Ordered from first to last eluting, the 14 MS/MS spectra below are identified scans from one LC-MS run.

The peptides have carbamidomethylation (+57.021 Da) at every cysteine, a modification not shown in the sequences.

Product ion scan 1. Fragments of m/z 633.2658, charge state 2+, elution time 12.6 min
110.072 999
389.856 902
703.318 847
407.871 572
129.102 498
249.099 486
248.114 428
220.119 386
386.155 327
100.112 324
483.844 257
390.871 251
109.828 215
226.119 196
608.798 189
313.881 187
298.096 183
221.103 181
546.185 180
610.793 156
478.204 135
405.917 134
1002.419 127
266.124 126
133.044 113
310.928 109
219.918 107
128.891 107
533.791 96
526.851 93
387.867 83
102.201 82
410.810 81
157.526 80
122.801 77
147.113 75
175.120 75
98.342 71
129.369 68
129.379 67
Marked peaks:
| m/z | ion |
|---|---|
| 110.072 | immonium H |
| 129.102 | y1-18 |
| 133.044 | immonium C(cam) |
| 147.113 | y1 |
| 248.114 | b2-18 |
| 249.099 | b2-17 |
| 266.124 | b2 |
| 386.155 | b3-17 |
| 478.204 | y4 |
| 546.185 | b4-17 |
| 703.318 | y6 |
Proposed sequence: QHHCPQCGNK - 0.90
PTMs: only the fixed ones | Explained intensity: 44% | Bonds covered: 4 of 9 | Order taken from the database: Q1-H2, H3-C4, P5-Q6, C7-N9

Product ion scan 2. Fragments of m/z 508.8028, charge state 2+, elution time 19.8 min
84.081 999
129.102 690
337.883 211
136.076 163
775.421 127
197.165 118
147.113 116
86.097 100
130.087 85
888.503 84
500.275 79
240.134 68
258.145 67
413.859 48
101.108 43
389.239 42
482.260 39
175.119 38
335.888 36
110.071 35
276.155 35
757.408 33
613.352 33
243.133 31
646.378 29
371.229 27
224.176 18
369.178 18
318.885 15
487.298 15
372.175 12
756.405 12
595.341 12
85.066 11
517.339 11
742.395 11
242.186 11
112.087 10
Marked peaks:
| m/z | ion |
|---|---|
| 84.081 | immonium K-17 |
| 86.097 | immonium L/I |
| 101.108 | a1 |
| 129.102 | y1-18 |
| 130.087 | y1-17 |
| 147.113 | y1 |
| 224.176 | b2-18 |
| 242.186 | b2 |
| 258.145 | y2-18 |
| 276.155 | y2 |
| 371.229 | b3 |
| 372.175 | internal IEE |
| 389.239 | y3 |
| 482.260 | b4-18 |
| 500.275 | b4 |
| 517.339 | y4 |
| 646.378 | y5 |
| 757.408 | y6-18 |
| 775.421 | y6 |
| 888.503 | y7 |
Proposed sequence: KIEEKLEK - 0.99
PTMs: none | Explained intensity: 75% | Bonds covered: 7 of 7 | Order taken from the database: none

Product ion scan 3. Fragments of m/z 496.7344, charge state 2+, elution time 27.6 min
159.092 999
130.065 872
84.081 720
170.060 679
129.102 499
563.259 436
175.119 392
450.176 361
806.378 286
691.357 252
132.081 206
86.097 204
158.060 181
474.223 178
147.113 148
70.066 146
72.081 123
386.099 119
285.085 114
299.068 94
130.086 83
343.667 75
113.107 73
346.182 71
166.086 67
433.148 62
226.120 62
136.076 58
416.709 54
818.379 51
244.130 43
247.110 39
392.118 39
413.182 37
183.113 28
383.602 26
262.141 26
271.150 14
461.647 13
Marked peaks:
| m/z | ion |
|---|---|
| 84.081 | immonium K-17 |
| 86.097 | immonium L/I |
| 159.092 | immonium W |
| 175.119 | y1 |
| 346.182 | y5^2+ |
| 413.182 | b3-17 |
| 433.148 | y3-17 |
| 450.176 | y3 |
| 563.259 | y4 |
| 691.357 | y5 |
| 806.378 | y6 |
Proposed sequence: WDKICDR - 0.99
PTMs: only the fixed ones | Explained intensity: 48% | Bonds covered: 5 of 6 | Order taken from the database: C5-D6

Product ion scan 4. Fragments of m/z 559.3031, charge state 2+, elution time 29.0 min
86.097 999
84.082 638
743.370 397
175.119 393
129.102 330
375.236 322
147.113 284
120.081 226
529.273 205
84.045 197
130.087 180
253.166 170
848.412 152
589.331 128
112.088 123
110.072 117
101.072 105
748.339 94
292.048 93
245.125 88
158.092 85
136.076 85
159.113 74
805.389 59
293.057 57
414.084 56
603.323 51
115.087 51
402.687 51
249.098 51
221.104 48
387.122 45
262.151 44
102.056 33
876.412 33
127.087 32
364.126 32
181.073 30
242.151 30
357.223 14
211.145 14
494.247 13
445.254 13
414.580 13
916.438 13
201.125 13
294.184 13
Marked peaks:
| m/z | ion |
|---|---|
| 86.097 | immonium L/I |
| 112.088 | immonium R-17 |
| 158.092 | y1-17 |
| 175.119 | y1 |
| 201.125 | internal IS |
| 245.125 | y2-17 |
| 253.166 | b2-17 |
| 262.151 | y2 |
| 357.223 | y3-18 |
| 375.236 | y3 |
| 494.247 | y9-17^2+ |
| 529.273 | b5 |
| 589.331 | y5 |
| 743.370 | b7 |
| 848.412 | y8 |
Proposed sequence: LRGSDVDISR - 0.99
PTMs: none | Explained intensity: 50% | Bonds covered: 5 of 9 | Order taken from the database: L1-R2, G3-D5, V6-D7

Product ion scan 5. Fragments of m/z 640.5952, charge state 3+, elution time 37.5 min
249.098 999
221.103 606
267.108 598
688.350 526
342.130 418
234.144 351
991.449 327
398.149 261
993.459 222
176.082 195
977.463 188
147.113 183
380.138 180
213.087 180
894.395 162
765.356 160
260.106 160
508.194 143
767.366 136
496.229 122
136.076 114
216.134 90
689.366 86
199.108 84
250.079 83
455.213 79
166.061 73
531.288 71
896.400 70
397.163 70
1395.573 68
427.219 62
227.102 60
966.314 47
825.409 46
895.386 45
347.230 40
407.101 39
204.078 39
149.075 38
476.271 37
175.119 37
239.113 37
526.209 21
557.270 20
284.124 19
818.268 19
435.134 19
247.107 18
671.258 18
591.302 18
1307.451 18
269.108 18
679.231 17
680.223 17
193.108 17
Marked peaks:
| m/z | ion |
|---|---|
| 136.076 | immonium Y |
| 147.113 | y1 |
| 213.087 | internal PD |
| 216.134 | y2-18 |
| 234.144 | y2 |
| 239.113 | a2 |
| 249.098 | b2-18 |
| 260.106 | internal MQ |
| 267.108 | b2 |
| 269.108 | internal HM |
| 342.130 | internal PDE |
| 347.230 | y3 |
| 380.138 | b3-18 |
| 397.163 | internal HMQ |
| 398.149 | b3 |
| 455.213 | internal PDEI |
| 476.271 | y4 |
| 508.194 | b4-18 |
| 526.209 | b4 |
| 591.302 | y5 |
| 671.258 | b5-18 |
| 688.350 | y6 |
| 825.409 | y7 |
Proposed sequence: EHMQYCMDHPDEISK - 0.99
PTMs: only the fixed ones | Explained intensity: 59% | Bonds covered: 10 of 14 | Order taken from the database: E1-H2, Y5-D8

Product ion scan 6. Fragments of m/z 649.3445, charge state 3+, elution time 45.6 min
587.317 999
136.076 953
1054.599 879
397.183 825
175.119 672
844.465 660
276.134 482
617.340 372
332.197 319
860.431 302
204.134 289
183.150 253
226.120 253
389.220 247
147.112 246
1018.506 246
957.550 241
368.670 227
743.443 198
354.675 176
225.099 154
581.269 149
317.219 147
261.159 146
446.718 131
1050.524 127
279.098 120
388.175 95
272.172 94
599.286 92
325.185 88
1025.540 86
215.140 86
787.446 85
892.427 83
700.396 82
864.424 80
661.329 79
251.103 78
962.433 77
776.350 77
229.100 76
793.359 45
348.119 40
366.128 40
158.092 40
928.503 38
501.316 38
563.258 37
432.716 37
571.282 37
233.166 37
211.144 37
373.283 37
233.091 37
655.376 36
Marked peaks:
| m/z | ion |
|---|---|
| 158.092 | y1-17 |
| 175.119 | y1 |
| 183.150 | internal PL-28 |
| 211.144 | internal PL |
| 225.099 | b2 |
| 325.185 | internal PLGG |
| 368.670 | b7^2+ |
| 388.175 | b8-18^2+ |
| 397.183 | b8^2+ |
| 446.718 | b9^2+ |
| 581.269 | b6-18 |
| 617.340 | y7 |
| 787.446 | y9 |
| 793.359 | b8 |
| 844.465 | y10 |
| 892.427 | b9 |
| 957.550 | y11 |
| 1054.599 | y12 |
Proposed sequence: HSVTSSHGVPLGGIGAGSIGR - 0.99
PTMs: none | Explained intensity: 43% | Bonds covered: 9 of 20 | Order taken from the database: H1-S2, V3-H7, G13-I14, G15-G20
Further peaks fit a co-eluting peptide: YDSACIPLSDR (2+), giving b2 279.098, b3 366.128, y5 587.317, y6 700.396, y7 860.431, y9 1018.506

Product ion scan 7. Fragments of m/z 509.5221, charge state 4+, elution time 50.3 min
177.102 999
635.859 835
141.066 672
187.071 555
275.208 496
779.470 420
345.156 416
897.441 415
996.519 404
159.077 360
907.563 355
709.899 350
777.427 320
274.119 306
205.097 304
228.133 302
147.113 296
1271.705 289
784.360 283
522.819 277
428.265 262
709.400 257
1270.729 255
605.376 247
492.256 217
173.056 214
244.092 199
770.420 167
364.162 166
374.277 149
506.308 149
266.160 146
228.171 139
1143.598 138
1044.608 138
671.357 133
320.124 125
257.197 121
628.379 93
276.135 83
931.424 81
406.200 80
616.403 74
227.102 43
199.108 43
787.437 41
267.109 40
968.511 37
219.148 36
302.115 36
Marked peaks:
| m/z | ion |
|---|---|
| 147.113 | y1 |
| 159.077 | a2 |
| 187.071 | b2 |
| 228.133 | internal AGV |
| 244.092 | b3 |
| 257.197 | y2-18 |
| 275.208 | y2 |
| 276.135 | internal GFA |
| 320.124 | internal DGF |
| 364.162 | internal PEH |
| 374.277 | y3 |
| 406.200 | internal YEI |
| 492.256 | internal PEHK |
| 522.819 | y8^2+ |
| 616.403 | y5 |
| 635.859 | y10^2+ |
| 709.400 | y11^2+ |
| 709.899 | y11^2+ M+1 |
| 779.470 | y6 |
| 784.360 | internal PEHKYE |
| 787.437 | y13^2+ |
| 907.563 | y7 |
| 1044.608 | y8 |
| 1270.729 | y10 |
Proposed sequence: ADGFAGVFPEHKYEIVKK - 0.99
PTMs: none | Explained intensity: 51% | Bonds covered: 12 of 17 | Order taken from the database: A1-D2, F4-A5, G6-V7, P9-E10, E14-I15

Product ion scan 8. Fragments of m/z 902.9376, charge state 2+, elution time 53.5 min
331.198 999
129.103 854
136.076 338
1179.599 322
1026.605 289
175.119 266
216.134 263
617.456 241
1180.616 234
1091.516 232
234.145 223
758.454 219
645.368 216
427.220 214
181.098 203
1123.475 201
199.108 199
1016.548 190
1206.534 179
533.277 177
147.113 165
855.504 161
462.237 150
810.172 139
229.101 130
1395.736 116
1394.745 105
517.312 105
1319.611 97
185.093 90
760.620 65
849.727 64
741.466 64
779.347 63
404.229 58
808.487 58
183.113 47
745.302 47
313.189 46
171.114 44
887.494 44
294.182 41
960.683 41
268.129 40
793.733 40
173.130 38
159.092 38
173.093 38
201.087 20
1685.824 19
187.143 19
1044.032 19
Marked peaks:
| m/z | ion |
|---|---|
| 129.103 | y1-18 |
| 147.113 | y1 |
| 173.130 | a2 |
| 183.113 | b2-18 |
| 216.134 | y2-18 |
| 234.145 | y2 |
| 313.189 | y3-18 |
| 331.198 | y3 |
| 427.220 | internal PTLD |
| 462.237 | y4 |
| 533.277 | y5 |
| 1091.516 | y11 |
| 1206.534 | y12 |
| 1319.611 | y13 |
Proposed sequence: ISSPTLDSGADEVAMPSK - 0.90
PTMs: none | Explained intensity: 45% | Bonds covered: 8 of 17 | Order taken from the database: I1-T5, S8-V13

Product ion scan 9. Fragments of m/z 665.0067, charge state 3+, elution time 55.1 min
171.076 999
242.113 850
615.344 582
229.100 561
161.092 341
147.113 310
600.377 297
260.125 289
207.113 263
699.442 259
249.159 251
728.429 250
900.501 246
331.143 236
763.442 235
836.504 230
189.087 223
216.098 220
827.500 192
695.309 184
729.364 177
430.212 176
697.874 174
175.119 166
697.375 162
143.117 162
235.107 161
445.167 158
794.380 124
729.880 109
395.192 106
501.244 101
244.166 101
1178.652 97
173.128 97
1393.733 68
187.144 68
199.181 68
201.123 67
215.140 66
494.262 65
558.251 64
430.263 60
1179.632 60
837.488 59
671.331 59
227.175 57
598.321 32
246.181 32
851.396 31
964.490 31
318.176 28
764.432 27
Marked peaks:
| m/z | ion |
|---|---|
| 147.113 | y1 |
| 161.092 | a2 |
| 171.076 | b2-18 |
| 189.087 | b2 |
| 242.113 | b3-18 |
| 246.181 | y2 |
| 260.125 | b3 |
| 430.263 | y4-64 |
| 445.167 | internal SQND |
| 494.262 | y4 |
| 697.375 | y13-64^2+ |
| 697.874 | y13-64^2+ M+1 |
| 699.442 | y7-64 |
| 729.364 | y13^2+ |
| 763.442 | y7 |
| 900.501 | y8 |
| 1178.652 | y11-64 |
| 1393.733 | y13-64 |
Proposed sequence: TSAYISQNDLHVGIM(+15.99)TVK - 0.90
PTMs: oxidation on M15 | Explained intensity: 47% | Bonds covered: 8 of 17 | Order taken from the database: T1-S2, Y4-I5, S6-L10, V12-I14, M15-T16

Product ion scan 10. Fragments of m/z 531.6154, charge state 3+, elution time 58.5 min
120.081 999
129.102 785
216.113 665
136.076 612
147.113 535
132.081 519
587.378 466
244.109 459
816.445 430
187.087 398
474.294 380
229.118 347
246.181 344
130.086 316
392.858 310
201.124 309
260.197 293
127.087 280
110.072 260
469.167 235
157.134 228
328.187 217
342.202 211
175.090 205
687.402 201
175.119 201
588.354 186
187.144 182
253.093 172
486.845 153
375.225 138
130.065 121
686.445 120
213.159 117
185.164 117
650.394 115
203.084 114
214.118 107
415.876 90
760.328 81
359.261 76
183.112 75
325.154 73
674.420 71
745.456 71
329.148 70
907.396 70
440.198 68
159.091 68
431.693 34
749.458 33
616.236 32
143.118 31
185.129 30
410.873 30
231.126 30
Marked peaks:
| m/z | ion |
|---|---|
| 110.072 | immonium H |
| 120.081 | immonium F |
| 129.102 | y1-18 |
| 130.086 | y1-17 |
| 136.076 | immonium Y |
| 147.113 | y1 |
| 246.181 | y2 |
| 328.187 | internal VLD |
| 342.202 | internal LDI |
| 359.261 | y3 |
| 469.167 | internal HDTD |
| 474.294 | y4 |
| 587.378 | y5 |
| 686.445 | y6 |
| 760.328 | b6 |
| 907.396 | b7 |
Proposed sequence: YKHDTDFVLDIVK - 0.99
PTMs: none | Explained intensity: 44% | Bonds covered: 7 of 12 | Order taken from the database: Y1-D6

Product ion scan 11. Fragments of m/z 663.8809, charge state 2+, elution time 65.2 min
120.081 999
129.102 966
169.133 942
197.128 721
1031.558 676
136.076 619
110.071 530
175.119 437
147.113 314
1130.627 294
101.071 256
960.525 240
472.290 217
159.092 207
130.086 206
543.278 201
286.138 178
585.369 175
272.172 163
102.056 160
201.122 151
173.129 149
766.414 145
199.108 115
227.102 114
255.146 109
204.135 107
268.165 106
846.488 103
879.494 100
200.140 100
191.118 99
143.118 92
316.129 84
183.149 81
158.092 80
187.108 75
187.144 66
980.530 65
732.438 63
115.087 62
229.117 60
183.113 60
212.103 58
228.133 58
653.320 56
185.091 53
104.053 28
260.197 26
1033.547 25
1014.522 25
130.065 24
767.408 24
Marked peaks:
| m/z | ion |
|---|---|
| 120.081 | immonium F |
| 158.092 | y1-17 |
| 169.133 | a2 |
| 173.129 | internal IS-28 |
| 175.119 | y1 |
| 183.113 | internal IS-18 |
| 197.128 | b2 |
| 201.122 | internal IS |
| 255.146 | y2-17 |
| 268.165 | internal PVA |
| 272.172 | y2 |
| 472.290 | y4 |
| 585.369 | y5 |
| 732.438 | y6 |
| 846.488 | y7 |
| 960.525 | y8 |
| 1014.522 | y9-17 |
| 1031.558 | y9 |
| 1130.627 | y10 |
Proposed sequence: VPVANNFISLPR - 0.99
PTMs: none | Explained intensity: 52% | Bonds covered: 9 of 11 | Order taken from the database: V1-P2, S9-L10

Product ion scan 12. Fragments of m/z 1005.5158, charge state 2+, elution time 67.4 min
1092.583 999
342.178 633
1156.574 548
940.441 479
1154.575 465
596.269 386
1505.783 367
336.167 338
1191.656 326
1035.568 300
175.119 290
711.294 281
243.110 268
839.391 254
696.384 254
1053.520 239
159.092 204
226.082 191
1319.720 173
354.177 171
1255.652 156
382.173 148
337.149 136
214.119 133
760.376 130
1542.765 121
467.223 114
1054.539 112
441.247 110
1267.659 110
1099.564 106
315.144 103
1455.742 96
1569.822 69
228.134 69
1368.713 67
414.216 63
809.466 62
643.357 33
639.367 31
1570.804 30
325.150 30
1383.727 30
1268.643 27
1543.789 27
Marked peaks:
| m/z | ion |
|---|---|
| 159.092 | immonium W |
| 175.119 | y1 |
| 214.119 | b2 |
| 325.150 | b3-17 |
| 342.178 | b3 |
| 414.216 | internal QVW |
| 441.247 | b4 |
| 696.384 | y8-64 |
| 760.376 | y8 |
| 809.466 | y9-64 |
| 1035.568 | y11-64 |
| 1092.583 | y12-64 |
| 1099.564 | y11 |
| 1156.574 | y12 |
| 1191.656 | y13-64 |
| 1255.652 | y13 |
| 1319.720 | y14-64 |
| 1383.727 | y14 |
| 1505.783 | y15-64 |
Proposed sequence: VNQVWQVGPELGPGGM(+15.99)IGR - 0.98
PTMs: oxidation on M16 | Explained intensity: 53% | Bonds covered: 9 of 18 | Order taken from the database: V1-N2, P9-L11, G12-G18

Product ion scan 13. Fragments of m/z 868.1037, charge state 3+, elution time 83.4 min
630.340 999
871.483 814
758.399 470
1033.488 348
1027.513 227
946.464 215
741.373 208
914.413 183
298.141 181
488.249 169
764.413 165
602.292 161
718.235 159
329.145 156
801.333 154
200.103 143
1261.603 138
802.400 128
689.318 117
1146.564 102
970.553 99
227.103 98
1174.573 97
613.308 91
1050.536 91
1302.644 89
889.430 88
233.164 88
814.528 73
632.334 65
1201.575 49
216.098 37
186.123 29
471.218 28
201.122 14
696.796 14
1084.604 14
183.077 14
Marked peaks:
| m/z | ion |
|---|---|
| 183.077 | b2-17 |
| 200.103 | b2 |
| 216.098 | internal TN |
| 329.145 | b3 |
| 613.308 | y5-17 |
| 630.340 | y5 |
| 741.373 | y6-17 |
| 758.399 | y6 |
| 801.333 | b7 |
| 871.483 | y7 |
| 914.413 | b8 |
| 970.553 | y8 |
| 1027.513 | b9 |
| 1084.604 | y9 |
| 1174.573 | b10 |
| 1302.644 | b12 |
Proposed sequence: AQEMFGHLLFGADTNVIQPMNIR - 0.99
PTMs: none | Explained intensity: 60% | Bonds covered: 12 of 22 | Order taken from the database: A1-Q2, M4-H7, G11-A12, D13-T14, P19-R23

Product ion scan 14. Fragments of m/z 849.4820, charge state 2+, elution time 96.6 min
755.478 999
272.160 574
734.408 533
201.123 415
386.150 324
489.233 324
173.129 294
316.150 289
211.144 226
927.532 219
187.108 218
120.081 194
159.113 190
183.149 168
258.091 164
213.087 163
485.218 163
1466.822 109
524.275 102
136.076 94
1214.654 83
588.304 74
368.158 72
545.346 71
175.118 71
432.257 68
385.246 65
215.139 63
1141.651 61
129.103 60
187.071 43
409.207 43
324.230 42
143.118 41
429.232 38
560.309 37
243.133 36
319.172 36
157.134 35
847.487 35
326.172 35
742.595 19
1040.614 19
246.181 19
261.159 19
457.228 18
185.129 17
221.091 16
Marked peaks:
| m/z | ion |
|---|---|
| 120.081 | immonium F |
| 129.103 | y1-18 |
| 136.076 | immonium Y |
| 173.129 | a2 |
| 201.123 | b2 |
| 246.181 | y2 |
| 272.160 | b3 |
| 324.230 | internal IPL |
| 368.158 | internal GYF |
| 385.246 | b4 |
| 489.233 | internal PLYD |
| 524.275 | y4 |
| 588.304 | internal PLYDV |
| 734.408 | y6 |
| 847.487 | y7 |
| 1214.654 | y10 |
Proposed sequence: SLALVGYFIPLYDVK - 0.99
PTMs: none | Explained intensity: 43% | Bonds covered: 8 of 14 | Order taken from the database: S1-L2, G6-F8, P10-L11, Y12-D13, V14-K15

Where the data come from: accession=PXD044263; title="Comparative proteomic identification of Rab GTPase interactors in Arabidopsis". The sample material stems from Arabidopsis thaliana. The study sought candidate interactors of post-Golgi Rab GTPases in Arabidopsis roots. GFP-tagged RAB-A5c, RAB-A2a and RAB-G3f were pulled down with anti-GFP beads from crosslinked microsomes, with untagged wild-type Col-0 plants as control, about three replicates per line. Interactor lists were ranked by comparing the proteomes. Sample conditions: strain: Col-0; material: roots; treatment: naphthyl acetic acid; dose: 5 µM; time: 3 days after treatment (17 days growth); medium: 0.3x Murashige and Skoog, 1% sucrose, liquid; extract: anti-GFP co-immunoprecipitation of crosslinked microsomes. Enzyme: trypsin. The peptides were measured on Q Exactive.